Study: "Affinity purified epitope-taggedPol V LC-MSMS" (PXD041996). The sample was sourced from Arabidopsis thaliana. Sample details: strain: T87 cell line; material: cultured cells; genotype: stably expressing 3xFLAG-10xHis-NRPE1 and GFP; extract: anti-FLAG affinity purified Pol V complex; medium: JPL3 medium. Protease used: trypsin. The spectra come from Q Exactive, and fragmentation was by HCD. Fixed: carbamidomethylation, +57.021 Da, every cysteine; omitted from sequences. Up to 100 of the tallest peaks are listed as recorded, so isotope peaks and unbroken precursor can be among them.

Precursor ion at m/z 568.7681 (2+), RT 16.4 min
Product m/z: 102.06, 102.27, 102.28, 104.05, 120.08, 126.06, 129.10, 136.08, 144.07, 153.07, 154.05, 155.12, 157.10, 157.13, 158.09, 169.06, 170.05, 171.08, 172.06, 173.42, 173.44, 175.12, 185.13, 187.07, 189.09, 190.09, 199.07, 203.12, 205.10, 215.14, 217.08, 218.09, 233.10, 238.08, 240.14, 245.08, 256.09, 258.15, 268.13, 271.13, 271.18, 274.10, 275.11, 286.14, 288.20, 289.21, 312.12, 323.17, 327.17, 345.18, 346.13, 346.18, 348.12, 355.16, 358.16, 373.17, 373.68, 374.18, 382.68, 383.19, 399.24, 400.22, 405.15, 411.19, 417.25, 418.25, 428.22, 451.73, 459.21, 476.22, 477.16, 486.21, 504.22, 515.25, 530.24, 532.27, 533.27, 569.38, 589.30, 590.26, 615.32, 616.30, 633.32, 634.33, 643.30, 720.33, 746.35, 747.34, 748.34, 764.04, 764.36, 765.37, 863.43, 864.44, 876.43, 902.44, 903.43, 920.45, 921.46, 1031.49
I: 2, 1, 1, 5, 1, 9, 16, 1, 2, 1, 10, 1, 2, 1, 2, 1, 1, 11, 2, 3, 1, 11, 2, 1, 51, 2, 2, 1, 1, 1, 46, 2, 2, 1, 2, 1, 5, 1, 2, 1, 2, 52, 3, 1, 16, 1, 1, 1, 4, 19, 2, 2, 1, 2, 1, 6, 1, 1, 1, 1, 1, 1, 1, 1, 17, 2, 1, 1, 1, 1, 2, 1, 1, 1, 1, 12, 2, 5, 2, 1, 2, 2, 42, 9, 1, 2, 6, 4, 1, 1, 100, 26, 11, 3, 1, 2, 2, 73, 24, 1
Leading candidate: SEGVMTDELR
Match confidence: 99%
Mods: none
Calculated monoisotopic mass: 1135.5179 Da
Intensity explained: 88%
Backbone bonds with an ion: 8 of 9
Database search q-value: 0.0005
Observed mass: 1135.522 Da
Cleavage: one end was not made by the enzyme
Order not shown by the fragments: S1-E2
Identified fragments: 102.06 = E immonium; 104.05 = M immonium; 129.10 = internal GV-CO; 157.10 = internal GV; 158.09 = y1-NH3; 169.06 = internal EG-H2O; 175.12 = y1; 187.07 = internal EG; 189.09 = a2; 190.09 = a2 isotope; 199.07 = b2-H2O; 205.10 = internal MT-CO; 217.08 = b2; 218.09 = b2 isotope; 233.10 = internal MT; 245.08 = internal DE; 256.09 = b3-H2O; 268.13 = internal EGV-H2O; 271.18 = y2-NH3; 274.10 = b3; 275.11 = b3 isotope; 286.14 = internal EGV; 288.20 = y2; 289.21 = y2 isotope; 345.18 = a4; 346.13 = internal TDE; 346.18 = a4 isotope; 348.12 = internal MTD; 355.16 = b4-H2O; 358.16 = internal DEL; 373.17 = b4; 373.68 = y6-H2O++; 374.18 = b4 isotope; 382.68 = y6++; 399.24 = y3-H2O; 400.22 = y3-NH3; 417.25 = y3; 418.25 = y3 isotope; 451.73 = y8-H2O++; 459.21 = internal TDEL; 476.22 = a5; 477.16 = internal MTDE; 486.21 = b5-H2O; 504.22 = b5; 515.25 = y4-NH3; 532.27 = y4; 533.27 = y4 isotope; 616.30 = y5-NH3; 633.32 = y5; 634.33 = y5 isotope; 746.35 = y6-H2O; 764.36 = y6; 765.37 = y6 isotope; 863.43 = y7; 864.44 = y7 isotope; 902.44 = y8-H2O; 903.43 = y8-NH3; 920.45 = y8; 921.46 = y8 isotope; 1031.49 = y9-H2O